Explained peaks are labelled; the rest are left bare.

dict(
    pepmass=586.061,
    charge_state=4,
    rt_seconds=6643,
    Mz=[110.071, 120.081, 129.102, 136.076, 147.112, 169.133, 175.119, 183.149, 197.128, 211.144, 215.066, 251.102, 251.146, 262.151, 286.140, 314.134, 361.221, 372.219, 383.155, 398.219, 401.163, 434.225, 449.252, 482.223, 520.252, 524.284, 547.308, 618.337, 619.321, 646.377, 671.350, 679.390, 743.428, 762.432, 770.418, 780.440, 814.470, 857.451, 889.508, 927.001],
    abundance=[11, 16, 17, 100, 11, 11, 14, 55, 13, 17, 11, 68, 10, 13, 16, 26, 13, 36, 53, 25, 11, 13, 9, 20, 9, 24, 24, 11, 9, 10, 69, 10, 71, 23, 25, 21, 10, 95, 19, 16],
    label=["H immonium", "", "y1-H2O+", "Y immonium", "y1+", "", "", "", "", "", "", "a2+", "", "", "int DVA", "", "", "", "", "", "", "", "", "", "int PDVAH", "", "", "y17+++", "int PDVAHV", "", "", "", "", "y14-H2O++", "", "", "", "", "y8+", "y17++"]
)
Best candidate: DYPLPDVAHVTMLSASQK[+57.0215]ALK
ID confidence: very low, 35%
Alternatives: something unlisted, moderate, 65%
Precursor neutral mass: 2340.215 Da

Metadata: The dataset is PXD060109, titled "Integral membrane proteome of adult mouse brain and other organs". The biological material was derived from Mus musculus. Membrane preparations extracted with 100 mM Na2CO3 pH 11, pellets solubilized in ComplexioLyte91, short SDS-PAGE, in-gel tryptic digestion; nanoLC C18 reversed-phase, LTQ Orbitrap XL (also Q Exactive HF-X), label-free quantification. Sample conditions: genotype: wild type; material: kidney; extract: integral membrane fraction (carbonate-extracted); time: adult. Digestion: trypsin.